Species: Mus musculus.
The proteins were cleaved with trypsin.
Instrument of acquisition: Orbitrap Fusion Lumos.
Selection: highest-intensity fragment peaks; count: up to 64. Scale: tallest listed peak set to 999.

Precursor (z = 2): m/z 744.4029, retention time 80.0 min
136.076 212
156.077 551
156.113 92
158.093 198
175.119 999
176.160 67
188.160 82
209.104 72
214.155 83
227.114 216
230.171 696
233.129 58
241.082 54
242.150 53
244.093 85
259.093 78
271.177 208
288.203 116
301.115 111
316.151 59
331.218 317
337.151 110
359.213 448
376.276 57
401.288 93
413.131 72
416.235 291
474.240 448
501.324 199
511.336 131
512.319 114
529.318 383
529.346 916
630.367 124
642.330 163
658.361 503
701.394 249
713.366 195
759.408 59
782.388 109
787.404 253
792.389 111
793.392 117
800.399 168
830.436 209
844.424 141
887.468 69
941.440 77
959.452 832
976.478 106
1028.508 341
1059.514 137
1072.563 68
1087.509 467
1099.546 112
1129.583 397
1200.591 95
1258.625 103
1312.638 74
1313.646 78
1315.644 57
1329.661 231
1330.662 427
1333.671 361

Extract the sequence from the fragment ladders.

A precursor at m/z 744.4029 with charge 2+ means a neutral mass of 1486.791 Da.

Series: y; read from: C-terminus; start: water plus a proton (19.018):
y1 175.119: +156.101 = R
y2 288.203: +113.084 = L/I
y3 401.288: +113.085 = L/I
y4 529.346: +128.058 = Q
y6 701.394: +172.048 = possibly D + G (order not shown)
y7 830.436: +129.042 = E
y9 1072.563: +242.127 = possibly E + L/I (order not shown)
y10 1129.583: +57.020 = G
How far from the last y ion to MH+? 358.22 = E with the terminal +229.16

b ladder, read from the N-terminal end, beginning with a proton (1.007):
b1 359.213: +358.206 = E with the terminal +229.16
b2 416.235: +57.022 = G
b3 529.318: +113.083 = L/I
b4 658.361: +129.043 = E
b5 787.404: +129.043 = E
b6 844.424: +57.020 = G
b7 959.452: +115.028 = D
b8 1087.509: +128.057 = Q
b9 1200.591: +113.082 = L/I
MH+ minus water minus the last b ion: 269.20 = possibly L/I + R (order not shown)

(+229.16)-EGLEEGDQILR matches; calculated mass 1486.783 Da. The mass differences alone cannot distinguish L from I.

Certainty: very strong
Interpreted peaks: 158.093 y1-17, 175.119 y1, 214.155 int QI-28, 230.171 intact tag, 241.082 int EE-18, 242.150 int QI, 244.093 int DQ, 259.093 int EE, 271.177 y2-17, 288.203 y2, 301.115 int GDQ, 331.218 a1, 359.213 b1, 401.288 y3, 416.235 b2, 501.324 a3, 511.336 y4-18, 512.319 y4-17, 529.318 b3, 529.346 y4, 630.367 a4, 658.361 b4, 701.394 y6, 759.408 a5, 787.404 b5, 830.436 y7, 844.424 b6, 941.440 b7-18, 959.452 b7, 1059.514 a8, 1072.563 y9, 1087.509 b8, 1129.583 y10, 1200.591 b9